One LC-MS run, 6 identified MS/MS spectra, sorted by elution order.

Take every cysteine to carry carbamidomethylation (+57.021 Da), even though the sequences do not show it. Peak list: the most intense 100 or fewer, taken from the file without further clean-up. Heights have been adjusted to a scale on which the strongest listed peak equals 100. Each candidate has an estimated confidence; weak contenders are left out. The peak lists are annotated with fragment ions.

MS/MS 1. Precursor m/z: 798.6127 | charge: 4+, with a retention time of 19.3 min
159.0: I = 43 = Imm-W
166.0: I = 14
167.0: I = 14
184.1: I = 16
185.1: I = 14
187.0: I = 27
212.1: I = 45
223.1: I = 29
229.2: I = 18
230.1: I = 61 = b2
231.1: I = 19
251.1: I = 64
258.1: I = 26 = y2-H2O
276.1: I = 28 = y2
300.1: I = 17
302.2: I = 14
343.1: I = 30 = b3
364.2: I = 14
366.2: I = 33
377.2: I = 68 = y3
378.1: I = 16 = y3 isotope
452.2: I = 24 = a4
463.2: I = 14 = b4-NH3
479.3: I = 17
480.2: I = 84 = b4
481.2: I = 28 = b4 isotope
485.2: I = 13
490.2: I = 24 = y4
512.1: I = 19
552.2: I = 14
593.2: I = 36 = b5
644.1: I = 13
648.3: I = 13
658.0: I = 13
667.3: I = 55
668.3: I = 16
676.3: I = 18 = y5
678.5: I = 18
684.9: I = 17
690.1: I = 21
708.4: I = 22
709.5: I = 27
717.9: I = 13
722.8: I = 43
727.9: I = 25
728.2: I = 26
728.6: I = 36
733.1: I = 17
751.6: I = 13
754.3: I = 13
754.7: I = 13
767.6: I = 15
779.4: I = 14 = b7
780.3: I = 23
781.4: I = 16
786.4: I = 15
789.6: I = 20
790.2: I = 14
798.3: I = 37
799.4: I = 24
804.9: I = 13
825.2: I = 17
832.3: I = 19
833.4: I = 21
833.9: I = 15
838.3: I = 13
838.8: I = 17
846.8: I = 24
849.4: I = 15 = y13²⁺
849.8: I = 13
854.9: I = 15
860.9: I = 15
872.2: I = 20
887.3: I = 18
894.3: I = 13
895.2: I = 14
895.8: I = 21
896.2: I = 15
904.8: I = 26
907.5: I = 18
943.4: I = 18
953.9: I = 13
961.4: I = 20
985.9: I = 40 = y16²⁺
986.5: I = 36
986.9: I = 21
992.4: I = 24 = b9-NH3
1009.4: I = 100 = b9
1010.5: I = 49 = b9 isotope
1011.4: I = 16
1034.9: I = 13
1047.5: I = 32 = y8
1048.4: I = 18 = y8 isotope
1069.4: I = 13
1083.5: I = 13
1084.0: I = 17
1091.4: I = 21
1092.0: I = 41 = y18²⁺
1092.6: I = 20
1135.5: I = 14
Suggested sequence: NDIHLDADDPNSADKHRNDCPNWITEK picked at isotope +1 - strong, 95%
Modified residues: only the fixed ones
Organism: Homo sapiens
Order not shown by the fragments: N1-D2, D6-A7, P10-N11, S12-D14, K15-D19, C20-N22, E26-K27

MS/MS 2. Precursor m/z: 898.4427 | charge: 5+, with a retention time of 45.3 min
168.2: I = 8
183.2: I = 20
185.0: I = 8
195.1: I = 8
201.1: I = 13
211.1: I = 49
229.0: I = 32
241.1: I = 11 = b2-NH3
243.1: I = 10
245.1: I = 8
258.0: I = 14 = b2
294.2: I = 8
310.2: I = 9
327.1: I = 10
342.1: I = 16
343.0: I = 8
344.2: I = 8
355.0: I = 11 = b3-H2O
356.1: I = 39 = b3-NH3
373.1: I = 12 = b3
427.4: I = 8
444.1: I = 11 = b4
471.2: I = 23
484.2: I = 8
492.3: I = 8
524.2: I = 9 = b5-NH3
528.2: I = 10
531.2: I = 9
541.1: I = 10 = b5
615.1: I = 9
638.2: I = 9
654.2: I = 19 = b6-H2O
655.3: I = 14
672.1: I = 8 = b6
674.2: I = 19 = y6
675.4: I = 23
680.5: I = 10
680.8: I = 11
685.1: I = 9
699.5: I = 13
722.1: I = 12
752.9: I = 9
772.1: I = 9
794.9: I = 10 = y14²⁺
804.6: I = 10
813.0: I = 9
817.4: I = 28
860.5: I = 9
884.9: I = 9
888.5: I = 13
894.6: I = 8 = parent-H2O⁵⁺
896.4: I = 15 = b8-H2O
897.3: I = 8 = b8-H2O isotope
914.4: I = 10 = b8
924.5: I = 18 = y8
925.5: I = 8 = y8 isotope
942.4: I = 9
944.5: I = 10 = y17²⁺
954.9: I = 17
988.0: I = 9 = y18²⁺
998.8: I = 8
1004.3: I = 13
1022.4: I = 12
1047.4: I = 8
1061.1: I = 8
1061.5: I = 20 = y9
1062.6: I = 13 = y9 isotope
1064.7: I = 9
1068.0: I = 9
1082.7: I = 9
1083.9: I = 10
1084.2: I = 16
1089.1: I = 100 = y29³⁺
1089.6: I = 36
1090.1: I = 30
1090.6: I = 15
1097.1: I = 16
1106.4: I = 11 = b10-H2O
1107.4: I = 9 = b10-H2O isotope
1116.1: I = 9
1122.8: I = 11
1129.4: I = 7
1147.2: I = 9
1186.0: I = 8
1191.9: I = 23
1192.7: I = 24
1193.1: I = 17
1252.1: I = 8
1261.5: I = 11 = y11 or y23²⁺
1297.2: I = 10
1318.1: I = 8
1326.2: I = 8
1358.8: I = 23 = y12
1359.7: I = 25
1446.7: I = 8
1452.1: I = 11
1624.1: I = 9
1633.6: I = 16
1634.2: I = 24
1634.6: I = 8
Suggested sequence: QEDAPMIEPLVPEEKMETKTESSGIETEPTVHHLPLSTEK picked at isotope +1 - strong, 90%
Modified residues: none
Organism: Homo sapiens
Order not shown by the fragments: Q1-E2, I7-E8, P9-V11, P12-S22, G24-E26, T27-E28, P29-V31, H33-L34, P35-K40

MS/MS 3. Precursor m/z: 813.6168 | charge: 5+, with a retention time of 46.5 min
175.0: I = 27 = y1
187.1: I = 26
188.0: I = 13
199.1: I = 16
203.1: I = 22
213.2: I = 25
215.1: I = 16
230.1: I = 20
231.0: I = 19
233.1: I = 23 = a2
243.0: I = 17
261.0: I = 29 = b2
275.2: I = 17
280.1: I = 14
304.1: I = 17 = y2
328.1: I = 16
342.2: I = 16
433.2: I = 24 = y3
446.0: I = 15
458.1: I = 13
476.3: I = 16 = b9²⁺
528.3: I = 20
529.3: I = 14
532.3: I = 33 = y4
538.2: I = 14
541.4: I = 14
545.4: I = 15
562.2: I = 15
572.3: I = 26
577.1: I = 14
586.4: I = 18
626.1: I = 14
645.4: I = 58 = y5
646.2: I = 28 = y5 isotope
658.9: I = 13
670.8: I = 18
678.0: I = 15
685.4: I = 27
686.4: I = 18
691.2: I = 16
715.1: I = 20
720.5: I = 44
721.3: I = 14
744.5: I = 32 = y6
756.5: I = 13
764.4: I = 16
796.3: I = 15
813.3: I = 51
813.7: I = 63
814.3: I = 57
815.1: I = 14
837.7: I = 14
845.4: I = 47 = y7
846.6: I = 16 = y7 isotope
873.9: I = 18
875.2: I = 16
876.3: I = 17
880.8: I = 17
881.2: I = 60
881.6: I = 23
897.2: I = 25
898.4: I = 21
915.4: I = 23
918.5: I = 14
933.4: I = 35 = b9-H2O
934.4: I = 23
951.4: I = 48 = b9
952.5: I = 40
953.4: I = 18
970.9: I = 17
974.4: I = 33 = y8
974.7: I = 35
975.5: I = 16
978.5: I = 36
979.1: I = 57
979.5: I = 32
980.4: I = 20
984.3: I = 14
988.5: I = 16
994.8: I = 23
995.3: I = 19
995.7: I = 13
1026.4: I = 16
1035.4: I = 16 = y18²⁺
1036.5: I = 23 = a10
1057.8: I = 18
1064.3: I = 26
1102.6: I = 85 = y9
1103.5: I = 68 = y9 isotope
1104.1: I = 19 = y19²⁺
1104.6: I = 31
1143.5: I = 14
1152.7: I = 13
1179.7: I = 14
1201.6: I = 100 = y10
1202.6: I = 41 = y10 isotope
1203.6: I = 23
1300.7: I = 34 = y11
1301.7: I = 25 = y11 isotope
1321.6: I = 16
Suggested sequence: METKTESSGIETEPTVHHLPLSTEKVVQETVLVEER picked at isotope +1 - very strong, 98%
Modified residues: none
Organism: Homo sapiens
Order not shown by the fragments: M1-E2, T3-G9, I10-H17, L19-K25

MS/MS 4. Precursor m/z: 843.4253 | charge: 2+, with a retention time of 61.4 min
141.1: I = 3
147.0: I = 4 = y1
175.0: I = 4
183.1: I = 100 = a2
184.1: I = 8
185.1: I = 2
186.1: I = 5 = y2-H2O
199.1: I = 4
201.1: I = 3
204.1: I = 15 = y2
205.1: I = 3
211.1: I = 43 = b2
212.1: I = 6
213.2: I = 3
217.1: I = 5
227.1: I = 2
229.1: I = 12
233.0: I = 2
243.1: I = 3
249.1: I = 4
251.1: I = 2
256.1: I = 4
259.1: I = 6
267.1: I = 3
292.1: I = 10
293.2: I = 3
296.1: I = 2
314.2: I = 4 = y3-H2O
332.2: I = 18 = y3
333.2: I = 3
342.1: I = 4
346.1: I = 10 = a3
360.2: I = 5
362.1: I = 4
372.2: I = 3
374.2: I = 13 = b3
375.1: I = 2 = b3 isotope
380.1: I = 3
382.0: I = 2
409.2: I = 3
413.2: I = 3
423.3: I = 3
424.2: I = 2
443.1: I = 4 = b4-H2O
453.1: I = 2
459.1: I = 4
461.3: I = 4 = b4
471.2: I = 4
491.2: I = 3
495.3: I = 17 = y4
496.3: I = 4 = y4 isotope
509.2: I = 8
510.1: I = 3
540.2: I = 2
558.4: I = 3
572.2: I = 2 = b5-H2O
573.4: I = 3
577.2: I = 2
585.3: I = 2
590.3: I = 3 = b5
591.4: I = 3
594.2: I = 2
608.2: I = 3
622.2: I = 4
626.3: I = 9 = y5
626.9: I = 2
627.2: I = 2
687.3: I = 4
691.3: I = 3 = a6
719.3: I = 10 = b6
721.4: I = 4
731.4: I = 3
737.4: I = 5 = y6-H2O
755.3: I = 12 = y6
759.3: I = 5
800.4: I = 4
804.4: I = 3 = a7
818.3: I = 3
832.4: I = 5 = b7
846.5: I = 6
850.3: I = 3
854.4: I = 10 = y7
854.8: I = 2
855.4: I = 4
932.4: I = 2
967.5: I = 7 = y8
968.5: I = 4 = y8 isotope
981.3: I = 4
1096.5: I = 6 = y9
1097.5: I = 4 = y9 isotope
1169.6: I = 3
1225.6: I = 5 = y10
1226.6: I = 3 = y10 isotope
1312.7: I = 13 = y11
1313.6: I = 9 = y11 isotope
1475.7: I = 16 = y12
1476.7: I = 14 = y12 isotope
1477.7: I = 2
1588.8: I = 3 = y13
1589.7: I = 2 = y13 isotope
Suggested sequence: PIYSEEIVEMYKGK - very strong, 99%
Modified residues: none
Error: -1.3 ppm
Organism: Homo sapiens
Order not shown by the fragments: none

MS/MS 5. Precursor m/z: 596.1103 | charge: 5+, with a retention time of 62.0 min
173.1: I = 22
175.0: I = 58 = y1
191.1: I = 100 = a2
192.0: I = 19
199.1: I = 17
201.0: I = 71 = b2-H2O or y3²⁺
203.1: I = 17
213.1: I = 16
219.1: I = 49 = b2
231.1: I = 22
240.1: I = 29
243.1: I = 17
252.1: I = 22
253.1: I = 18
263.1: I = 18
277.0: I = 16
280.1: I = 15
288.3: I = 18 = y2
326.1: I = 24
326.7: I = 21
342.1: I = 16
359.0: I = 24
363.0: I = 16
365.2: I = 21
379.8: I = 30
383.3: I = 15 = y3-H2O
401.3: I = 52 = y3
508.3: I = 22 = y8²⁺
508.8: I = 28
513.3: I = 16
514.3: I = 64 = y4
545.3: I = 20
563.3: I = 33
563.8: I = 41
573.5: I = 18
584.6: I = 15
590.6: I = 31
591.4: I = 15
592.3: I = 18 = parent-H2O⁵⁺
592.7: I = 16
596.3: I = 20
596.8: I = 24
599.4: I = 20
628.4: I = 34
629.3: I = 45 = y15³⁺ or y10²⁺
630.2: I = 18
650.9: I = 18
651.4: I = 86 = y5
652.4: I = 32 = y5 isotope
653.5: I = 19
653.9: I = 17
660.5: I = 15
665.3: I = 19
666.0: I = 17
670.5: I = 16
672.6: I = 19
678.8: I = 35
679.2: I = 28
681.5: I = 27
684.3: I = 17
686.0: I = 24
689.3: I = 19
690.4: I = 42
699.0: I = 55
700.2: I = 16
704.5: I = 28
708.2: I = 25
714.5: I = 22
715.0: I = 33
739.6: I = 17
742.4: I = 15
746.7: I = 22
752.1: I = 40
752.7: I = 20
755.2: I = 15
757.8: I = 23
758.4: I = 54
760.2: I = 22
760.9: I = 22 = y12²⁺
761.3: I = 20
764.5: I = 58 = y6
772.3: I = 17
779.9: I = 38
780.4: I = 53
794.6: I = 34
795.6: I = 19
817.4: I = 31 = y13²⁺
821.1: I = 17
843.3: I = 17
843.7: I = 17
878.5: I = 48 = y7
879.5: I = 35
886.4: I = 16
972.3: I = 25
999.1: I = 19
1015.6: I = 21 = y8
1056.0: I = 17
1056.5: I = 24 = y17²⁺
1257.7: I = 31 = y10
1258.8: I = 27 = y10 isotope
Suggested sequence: FATEKQCPEDHLYVLEHNLHLLIR picked at isotope +1 - very strong, 99%
Modified residues: only the fixed ones
Organism: Homo sapiens
Order not shown by the fragments: F1-A2, T3-C7, P8-H11, Y13-V14, L15-E16

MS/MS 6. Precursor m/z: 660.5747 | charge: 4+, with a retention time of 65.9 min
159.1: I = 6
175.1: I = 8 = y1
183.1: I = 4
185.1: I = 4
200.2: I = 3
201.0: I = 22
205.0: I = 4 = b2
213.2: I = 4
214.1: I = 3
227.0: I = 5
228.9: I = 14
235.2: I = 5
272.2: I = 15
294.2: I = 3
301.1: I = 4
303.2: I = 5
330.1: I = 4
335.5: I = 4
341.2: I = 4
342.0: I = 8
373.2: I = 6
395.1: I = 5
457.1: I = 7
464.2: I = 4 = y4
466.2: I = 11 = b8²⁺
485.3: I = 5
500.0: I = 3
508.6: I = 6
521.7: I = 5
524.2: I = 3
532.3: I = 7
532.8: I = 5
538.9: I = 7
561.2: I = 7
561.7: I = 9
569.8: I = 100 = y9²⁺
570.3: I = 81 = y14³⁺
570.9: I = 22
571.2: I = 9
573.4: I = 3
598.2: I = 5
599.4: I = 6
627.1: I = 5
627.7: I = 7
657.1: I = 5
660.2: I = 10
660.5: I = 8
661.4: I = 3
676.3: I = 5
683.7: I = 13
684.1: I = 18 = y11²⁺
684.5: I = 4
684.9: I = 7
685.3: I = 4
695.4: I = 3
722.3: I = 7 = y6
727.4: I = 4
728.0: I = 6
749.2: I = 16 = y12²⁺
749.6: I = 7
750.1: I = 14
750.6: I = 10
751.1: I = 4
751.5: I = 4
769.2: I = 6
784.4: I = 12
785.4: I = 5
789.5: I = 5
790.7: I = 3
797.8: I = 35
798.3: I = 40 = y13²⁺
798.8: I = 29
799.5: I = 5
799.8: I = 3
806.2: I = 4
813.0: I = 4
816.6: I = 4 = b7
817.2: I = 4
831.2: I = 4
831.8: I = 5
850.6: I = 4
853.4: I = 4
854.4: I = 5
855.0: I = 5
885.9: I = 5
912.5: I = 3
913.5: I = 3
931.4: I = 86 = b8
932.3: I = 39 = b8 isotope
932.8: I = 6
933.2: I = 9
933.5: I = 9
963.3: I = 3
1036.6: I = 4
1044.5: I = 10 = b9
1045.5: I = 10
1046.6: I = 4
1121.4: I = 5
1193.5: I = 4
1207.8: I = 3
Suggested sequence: FGEIRNVDIPMLDPYREEMTGR picked at isotope +1 - very strong, 99%
Modified residues: none
Organism: Homo sapiens
Order not shown by the fragments: F1-G2, E3-V7, L12-D13, P14-R16, M19-G21

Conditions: Derived from Homo sapiens. Cell lysis, immunoprecipitation with anti-S2P-RNAPII or IgG, on-bead digestion; EvoSep ONE LC coupled to Orbitrap Fusion Lumos with FAIMS Pro, label-free quantitation. Sample conditions: strain: U2OS; material: cell lysate immunoprecipitate; treatment: untreated control; antibody: control IgG; extract: immunoprecipitation, on-bead digestion. Proteolysis was carried out with trypsin. Run on Orbitrap Fusion Lumos, fragmented with HCD. Fragment masses are of low resolution, good to about 0.5 m/z.